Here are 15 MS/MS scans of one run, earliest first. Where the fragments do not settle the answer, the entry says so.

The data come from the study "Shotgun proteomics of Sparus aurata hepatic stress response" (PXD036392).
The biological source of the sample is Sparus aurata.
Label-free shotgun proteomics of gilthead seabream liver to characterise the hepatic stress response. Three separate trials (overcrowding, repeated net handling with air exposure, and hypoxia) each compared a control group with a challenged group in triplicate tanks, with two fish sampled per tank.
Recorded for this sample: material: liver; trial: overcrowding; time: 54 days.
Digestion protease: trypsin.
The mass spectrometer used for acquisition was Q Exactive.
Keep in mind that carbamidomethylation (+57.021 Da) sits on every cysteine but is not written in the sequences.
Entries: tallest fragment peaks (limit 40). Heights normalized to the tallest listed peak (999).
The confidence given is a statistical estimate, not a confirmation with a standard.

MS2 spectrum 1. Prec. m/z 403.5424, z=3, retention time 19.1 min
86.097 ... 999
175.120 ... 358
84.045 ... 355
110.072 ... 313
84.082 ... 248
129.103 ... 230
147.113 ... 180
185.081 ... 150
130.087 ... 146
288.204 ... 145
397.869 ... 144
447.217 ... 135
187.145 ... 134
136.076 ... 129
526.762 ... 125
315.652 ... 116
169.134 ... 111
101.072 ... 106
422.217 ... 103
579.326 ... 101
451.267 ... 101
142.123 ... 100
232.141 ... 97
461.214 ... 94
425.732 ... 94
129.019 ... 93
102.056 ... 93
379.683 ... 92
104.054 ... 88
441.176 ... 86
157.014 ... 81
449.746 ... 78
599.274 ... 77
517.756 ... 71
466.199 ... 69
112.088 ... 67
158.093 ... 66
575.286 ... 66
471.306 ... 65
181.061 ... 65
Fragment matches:
84.05  imm. Q-17
86.10  imm. L/I
101.07  imm. Q
112.09  imm. R-17
136.08  imm. Y
158.09  y(1)-17
175.12  y(1)
288.20  y(2)
315.65  b(5)^2+
379.68  b(6)^2+
397.87  precursor-17^3+
425.73  y(6)^2+
451.27  y(3)
461.21  b(7)^2+
517.76  b(8)^2+
526.76  y(8)^2+
579.33  y(4)
Suggested sequence: RSDRDQYIR
P(correct): 0.99
Close rivals: nothing close
Calculated mass: 1207.6058 Da | Explained intensity: 53% | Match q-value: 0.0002

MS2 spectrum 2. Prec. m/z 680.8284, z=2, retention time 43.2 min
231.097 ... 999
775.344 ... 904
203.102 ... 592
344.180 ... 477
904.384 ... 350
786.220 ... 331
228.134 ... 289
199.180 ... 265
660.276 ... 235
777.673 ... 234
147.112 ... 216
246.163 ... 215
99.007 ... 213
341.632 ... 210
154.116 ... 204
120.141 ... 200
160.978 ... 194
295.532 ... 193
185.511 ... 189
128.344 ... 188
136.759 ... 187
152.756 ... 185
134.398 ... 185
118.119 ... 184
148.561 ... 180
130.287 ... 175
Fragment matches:
147.11  y(1)
203.10  a(2)
231.10  b(2)
344.18  b(3)
660.28  y(6)-18
775.34  y(7)
904.38  y(8)
Suggested sequence: TELIEPEADESK
P(correct): 0.90
Close rivals: nothing close
Calculated mass: 1359.6406 Da | Explained intensity: 48% | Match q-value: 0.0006

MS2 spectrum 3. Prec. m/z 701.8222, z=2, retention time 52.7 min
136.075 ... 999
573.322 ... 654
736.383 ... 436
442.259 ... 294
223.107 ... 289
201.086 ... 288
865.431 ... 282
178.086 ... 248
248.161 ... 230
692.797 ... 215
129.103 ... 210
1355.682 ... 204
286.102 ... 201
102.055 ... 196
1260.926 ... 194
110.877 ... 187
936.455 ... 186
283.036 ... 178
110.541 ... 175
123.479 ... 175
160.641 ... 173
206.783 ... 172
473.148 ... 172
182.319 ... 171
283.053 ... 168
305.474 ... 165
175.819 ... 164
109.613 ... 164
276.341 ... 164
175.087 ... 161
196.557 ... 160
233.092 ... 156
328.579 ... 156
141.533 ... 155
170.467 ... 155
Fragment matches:
102.06  imm. E
129.10  y(1)-18
136.08  imm. Y
223.11  a(2)
233.09  b(2)-18
248.16  y(2)
573.32  y(5)
736.38  y(6)
865.43  y(7)
936.46  y(8)
Suggested sequence: YSSEAEYPDLTK
P(correct): 0.90
Close rivals: nothing close
Calculated mass: 1401.6300 Da | Explained intensity: 44% | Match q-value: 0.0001

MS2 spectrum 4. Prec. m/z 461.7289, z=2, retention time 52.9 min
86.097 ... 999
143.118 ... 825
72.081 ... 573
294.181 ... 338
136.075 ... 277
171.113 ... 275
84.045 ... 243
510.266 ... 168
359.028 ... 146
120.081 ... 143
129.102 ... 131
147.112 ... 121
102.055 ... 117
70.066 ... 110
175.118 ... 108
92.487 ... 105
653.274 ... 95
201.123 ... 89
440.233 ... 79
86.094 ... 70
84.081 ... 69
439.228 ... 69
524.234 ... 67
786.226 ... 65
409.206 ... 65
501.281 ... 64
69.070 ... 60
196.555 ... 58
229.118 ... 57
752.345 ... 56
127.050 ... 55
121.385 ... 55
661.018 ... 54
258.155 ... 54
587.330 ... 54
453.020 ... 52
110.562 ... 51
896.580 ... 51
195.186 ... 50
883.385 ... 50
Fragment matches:
72.08  imm. V
84.05  imm. E-18
84.08  imm. K-17
86.10  imm. L/I
102.06  imm. E
120.08  imm. F
129.10  y(1)-18
143.12  a(2)
147.11  y(1)
171.11  b(2)
201.12  int. VE-28
229.12  int. VE
294.18  y(2)
409.21  y(3)
524.23  y(4)
653.27  y(5)
752.35  y(6)
Suggested sequence: GLVEDDFK
P(correct): 0.99
Close rivals: nothing close
Calculated mass: 921.4444 Da | Explained intensity: 69% | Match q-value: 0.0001

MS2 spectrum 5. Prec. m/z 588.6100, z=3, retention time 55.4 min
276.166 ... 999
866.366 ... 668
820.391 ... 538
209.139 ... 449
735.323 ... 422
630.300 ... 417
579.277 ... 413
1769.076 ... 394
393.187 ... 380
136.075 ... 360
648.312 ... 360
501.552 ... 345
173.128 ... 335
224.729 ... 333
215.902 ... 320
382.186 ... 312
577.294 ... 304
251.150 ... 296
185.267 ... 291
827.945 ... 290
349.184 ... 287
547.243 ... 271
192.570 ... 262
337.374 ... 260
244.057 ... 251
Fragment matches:
136.08  imm. Y
209.14  a(2)
251.15  int. HI
276.17  y(2)
382.19  b(3)-18
393.19  b(6)^2+
630.30  b(5)-18
648.31  b(5)
735.32  y(6)
866.37  y(7)
Suggested sequence: HVYTFHIMESQDTR
P(correct): 0.90
Close rivals: nothing close
Calculated mass: 1762.8097 Da | Explained intensity: 49% | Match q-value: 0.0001

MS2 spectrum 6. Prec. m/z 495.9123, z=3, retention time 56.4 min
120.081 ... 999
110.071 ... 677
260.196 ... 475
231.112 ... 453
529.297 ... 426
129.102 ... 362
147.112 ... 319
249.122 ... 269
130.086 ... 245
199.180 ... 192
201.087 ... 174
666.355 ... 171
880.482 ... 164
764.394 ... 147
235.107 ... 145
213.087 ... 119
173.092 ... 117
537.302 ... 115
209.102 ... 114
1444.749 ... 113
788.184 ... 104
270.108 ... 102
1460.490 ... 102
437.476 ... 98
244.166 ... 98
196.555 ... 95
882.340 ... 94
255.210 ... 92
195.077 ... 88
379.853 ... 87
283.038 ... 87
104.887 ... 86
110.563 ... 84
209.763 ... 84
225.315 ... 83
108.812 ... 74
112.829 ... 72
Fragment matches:
110.07  imm. H
120.08  imm. F
129.10  y(1)-18
130.09  y(1)-17
147.11  y(1)
173.09  int. AE-28
201.09  int. AE
249.12  a(2)
260.20  y(2)
270.11  int. PGD
529.30  y(5)
666.36  y(6)
880.48  y(8)
Suggested sequence: EFAEETIHPGDLK
P(correct): 0.90
Close rivals: nothing close
Calculated mass: 1484.7147 Da | Explained intensity: 61% | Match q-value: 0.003

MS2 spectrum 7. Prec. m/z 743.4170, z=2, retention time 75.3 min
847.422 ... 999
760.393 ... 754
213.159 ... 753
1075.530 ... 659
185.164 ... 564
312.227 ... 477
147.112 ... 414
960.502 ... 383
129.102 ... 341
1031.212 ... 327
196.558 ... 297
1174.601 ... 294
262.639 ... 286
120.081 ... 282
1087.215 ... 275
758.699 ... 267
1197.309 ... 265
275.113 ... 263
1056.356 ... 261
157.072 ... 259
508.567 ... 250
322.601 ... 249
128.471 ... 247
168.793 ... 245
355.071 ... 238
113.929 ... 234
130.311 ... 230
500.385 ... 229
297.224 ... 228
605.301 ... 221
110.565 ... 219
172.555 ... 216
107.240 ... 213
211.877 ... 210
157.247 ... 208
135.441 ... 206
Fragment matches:
185.16  a(2)
213.16  b(2)
312.23  b(3)
760.39  y(7)
847.42  y(8)
960.50  y(9)
1075.53  y(10)
1174.60  y(11)
Suggested sequence: LVVVDISPAQTSTR
P(correct): 0.90
Close rivals: nothing close
Calculated mass: 1484.8199 Da | Explained intensity: 40% | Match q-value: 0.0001

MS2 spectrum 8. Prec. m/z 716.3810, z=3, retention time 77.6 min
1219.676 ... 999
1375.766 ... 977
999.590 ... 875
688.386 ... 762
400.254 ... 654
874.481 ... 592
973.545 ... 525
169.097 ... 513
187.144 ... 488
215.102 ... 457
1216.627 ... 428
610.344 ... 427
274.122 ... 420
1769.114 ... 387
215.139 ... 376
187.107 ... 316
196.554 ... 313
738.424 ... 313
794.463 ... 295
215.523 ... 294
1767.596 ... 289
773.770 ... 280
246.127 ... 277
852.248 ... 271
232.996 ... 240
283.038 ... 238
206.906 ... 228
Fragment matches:
187.11  a(2)
187.14  int. TL-28
215.10  b(2)
215.14  int. TL
246.13  int. CL-28
274.12  int. CL
400.25  y(4)
610.34  y(11)^2+
688.39  y(13)^2+
794.46  y(15)^2+
874.48  y(16)^2+
999.59  y(9)
1219.68  y(11)
1375.77  y(13)
Suggested sequence: VDNACLVGVGYTQTLRPGVK
P(correct): 0.90
Close rivals: nothing close
Calculated mass: 2146.1205 Da | Explained intensity: 65% | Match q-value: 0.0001

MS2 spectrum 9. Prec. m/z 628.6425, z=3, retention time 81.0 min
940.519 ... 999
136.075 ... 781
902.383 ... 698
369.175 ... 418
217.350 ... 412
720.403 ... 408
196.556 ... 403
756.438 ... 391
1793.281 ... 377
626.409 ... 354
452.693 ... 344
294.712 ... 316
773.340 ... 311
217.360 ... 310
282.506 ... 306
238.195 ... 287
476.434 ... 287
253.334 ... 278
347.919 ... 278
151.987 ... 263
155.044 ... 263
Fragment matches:
136.08  imm. Y
720.40  y(7)
773.34  b(6)
902.38  b(7)
Suggested sequence: MRQPMEEVYGAQVFAK
P(correct): 0.60
Close rivals: nothing close

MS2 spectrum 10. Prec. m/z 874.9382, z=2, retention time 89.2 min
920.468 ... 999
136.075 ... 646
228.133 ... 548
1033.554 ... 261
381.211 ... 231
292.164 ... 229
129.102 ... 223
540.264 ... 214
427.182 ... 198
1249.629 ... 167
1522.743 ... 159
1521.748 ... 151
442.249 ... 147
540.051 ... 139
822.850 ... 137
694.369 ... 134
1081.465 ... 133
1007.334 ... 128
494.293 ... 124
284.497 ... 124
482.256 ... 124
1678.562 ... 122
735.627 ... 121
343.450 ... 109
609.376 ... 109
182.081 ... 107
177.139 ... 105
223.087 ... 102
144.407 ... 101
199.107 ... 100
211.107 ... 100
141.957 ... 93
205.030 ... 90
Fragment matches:
129.10  y(1)-18
211.11  b(2)-17
228.13  b(2)
381.21  y(3)
427.18  int. PEAE
494.29  y(4)
540.26  int. PEAEI
694.37  y(6)
920.47  y(8)
1033.55  y(9)
1249.63  y(11)
1521.75  y(14)
1522.74  y(14) isotope
Suggested sequence: VQASNSELPEAEIFSK
P(correct): 0.90
Close rivals: nothing close
Calculated mass: 1747.8628 Da | Explained intensity: 54% | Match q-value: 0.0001

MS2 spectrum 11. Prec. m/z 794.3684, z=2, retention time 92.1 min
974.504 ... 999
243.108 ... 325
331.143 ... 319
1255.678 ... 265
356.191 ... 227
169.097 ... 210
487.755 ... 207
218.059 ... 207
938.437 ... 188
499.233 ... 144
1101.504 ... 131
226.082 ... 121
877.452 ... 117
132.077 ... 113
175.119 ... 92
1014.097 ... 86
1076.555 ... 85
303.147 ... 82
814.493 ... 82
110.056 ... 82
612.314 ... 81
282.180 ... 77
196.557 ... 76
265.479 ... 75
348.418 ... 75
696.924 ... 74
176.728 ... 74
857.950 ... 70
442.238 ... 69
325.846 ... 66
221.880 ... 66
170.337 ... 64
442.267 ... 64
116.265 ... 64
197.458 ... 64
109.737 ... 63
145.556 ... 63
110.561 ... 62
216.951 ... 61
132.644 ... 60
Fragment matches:
226.08  b(2)-17
243.11  b(2)
356.19  b(3)
938.44  y(8)
1101.50  y(9)
Suggested sequence: NQIMYGVQFDNMK
P(correct): 0.90
Close rivals: nothing close
Calculated mass: 1586.7221 Da | Explained intensity: 18% | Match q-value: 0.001

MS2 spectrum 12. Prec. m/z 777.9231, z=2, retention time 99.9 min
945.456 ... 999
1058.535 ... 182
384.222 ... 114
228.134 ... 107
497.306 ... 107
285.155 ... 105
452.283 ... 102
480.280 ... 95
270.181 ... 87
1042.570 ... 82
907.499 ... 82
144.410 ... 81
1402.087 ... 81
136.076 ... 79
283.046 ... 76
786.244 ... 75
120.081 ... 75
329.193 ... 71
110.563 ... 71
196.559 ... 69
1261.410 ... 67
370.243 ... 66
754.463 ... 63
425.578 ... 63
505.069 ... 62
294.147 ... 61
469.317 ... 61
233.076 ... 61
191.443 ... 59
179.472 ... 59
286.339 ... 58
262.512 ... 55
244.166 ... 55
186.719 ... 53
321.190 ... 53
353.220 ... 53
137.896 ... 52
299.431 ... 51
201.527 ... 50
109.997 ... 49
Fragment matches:
228.13  int. IN
270.18  b(3)
285.16  int. VGQ
384.22  b(4)
480.28  b(5)-17
497.31  b(5)
945.46  y(10)
1058.54  y(11)
Suggested sequence: GVINILPGSGGMVGQR
P(correct): 0.90
Close rivals: nothing close
Calculated mass: 1553.8348 Da | Explained intensity: 46% | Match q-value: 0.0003

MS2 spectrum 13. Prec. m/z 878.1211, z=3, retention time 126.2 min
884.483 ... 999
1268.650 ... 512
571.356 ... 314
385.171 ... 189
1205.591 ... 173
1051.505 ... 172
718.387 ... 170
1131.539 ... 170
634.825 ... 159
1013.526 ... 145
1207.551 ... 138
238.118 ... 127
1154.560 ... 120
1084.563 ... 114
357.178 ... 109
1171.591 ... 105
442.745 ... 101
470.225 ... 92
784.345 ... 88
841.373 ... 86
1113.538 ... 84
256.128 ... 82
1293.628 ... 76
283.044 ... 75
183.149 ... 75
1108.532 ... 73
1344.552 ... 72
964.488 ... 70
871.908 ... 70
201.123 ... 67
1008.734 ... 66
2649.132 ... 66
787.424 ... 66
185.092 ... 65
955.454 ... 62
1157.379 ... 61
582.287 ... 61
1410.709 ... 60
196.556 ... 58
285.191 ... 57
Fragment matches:
185.09  int. PS
201.12  b(2)
238.12  int. PSA-18
256.13  int. PSA
385.17  int. PSAE
442.75  y(8)^2+
571.36  y(5)
582.29  int. PGLQGE
634.83  y(12)^2+
787.42  y(7)
884.48  y(8)
1013.53  y(9)
1084.56  y(10)
1154.56  b(12)
1171.59  y(11)
1268.65  y(12)
Suggested sequence: LSIPGLQGESDGPLPSAEPSEPSLVR
P(correct): 0.90
Close rivals: nothing close
Calculated mass: 2631.3392 Da | Explained intensity: 59% | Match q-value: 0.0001

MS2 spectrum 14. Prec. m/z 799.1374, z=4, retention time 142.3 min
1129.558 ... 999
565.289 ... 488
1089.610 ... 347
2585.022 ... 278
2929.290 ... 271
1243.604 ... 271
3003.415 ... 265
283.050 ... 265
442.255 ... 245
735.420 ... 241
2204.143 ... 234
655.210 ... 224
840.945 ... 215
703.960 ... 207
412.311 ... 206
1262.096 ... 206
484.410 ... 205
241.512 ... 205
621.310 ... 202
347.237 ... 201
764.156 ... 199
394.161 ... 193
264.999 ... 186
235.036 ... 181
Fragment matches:
565.29  y(10)^2+
1129.56  y(10)
1243.60  y(11)
Suggested sequence: DVFTSSFHYYGIASYLVNPGSQSEFLHK
P(correct): 0.60
Close rivals: nothing close

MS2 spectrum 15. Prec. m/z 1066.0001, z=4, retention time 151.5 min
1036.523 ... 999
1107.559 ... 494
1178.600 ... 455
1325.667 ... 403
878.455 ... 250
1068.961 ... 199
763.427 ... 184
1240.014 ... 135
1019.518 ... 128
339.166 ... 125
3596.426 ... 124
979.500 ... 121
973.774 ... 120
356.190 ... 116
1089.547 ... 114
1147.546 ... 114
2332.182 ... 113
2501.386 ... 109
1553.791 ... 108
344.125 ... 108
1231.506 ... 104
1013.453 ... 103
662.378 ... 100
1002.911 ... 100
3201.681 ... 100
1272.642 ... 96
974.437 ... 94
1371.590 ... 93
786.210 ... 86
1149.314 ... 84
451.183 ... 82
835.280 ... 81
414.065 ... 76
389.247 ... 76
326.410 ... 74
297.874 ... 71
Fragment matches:
339.17  b(3)-17
356.19  b(3)
389.25  y(3)
662.38  y(6)
763.43  y(7)
878.46  y(8)
979.50  y(9)
1002.91  b(17)-18^2+
1013.45  b(9)-17
1036.52  y(10)
1089.55  y(11)-18
1107.56  y(11)
1178.60  y(12)
1240.01  b(21)-18^2+
1325.67  y(13)
Suggested sequence: QNLEESEVTNSYFHDDNLMETVLNLFAAGTDTTATTLR
P(correct): 0.90
Close rivals: nothing close
Calculated mass: 4259.9805 Da | Explained intensity: 64% | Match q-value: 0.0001